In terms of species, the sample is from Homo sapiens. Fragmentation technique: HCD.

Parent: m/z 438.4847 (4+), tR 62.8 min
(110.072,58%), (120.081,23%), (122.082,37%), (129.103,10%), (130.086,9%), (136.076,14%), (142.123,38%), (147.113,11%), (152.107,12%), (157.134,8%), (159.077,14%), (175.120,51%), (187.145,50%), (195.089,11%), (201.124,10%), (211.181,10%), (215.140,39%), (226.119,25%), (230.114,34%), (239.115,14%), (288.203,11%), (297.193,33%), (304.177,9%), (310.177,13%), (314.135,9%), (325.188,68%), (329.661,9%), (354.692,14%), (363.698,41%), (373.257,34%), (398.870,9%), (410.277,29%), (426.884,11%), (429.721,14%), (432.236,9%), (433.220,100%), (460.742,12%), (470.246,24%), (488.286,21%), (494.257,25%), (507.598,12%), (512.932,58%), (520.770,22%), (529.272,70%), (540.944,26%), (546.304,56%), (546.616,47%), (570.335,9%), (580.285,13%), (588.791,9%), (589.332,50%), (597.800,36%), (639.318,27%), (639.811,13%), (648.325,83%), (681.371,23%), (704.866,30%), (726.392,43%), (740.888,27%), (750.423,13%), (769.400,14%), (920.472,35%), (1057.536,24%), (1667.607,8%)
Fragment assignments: 175.120 is y1 +R, 373.257 is y3 +VV, 488.286 is y4 +D, 589.332 is y5 +T, 726.392 is y6 +H, 363.698 is y6++, 432.236 is y7++ +H, 920.472 is y8 +G, 460.742 is y8++, 1057.536 is y9 +H, 529.272 is y9++, 597.800 is y10++ +H, 398.870 is y10+++, 648.325 is y11++ +T, 704.866 is y12++ +I, 470.246 is y12+++, 512.932 is y14+++ +GA, 546.616 is y15+++ +T, 215.140 is b2 +LT, 354.692 is y6-H2O++, 588.791 is y10-H2O++, 639.318 is y11-H2O++, 639.811 is y11-NH3++, 325.188 is b4-H2O, 187.145 is a2, 159.077 is internal TG, 195.089 is internal HG, 230.114 is internal TGA, 239.115 is internal TH, 110.072 is H immonium
Proposed sequence: LTGAITHHGHHTDVVR (near certain, 99%)
PTMs: none
Chemical formula: C75H119N27O22
Bonds covered: 13 of 15
Organism: Homo sapiens
Observed mass: 1749.910 Da
Order not shown by the fragments: G3-A4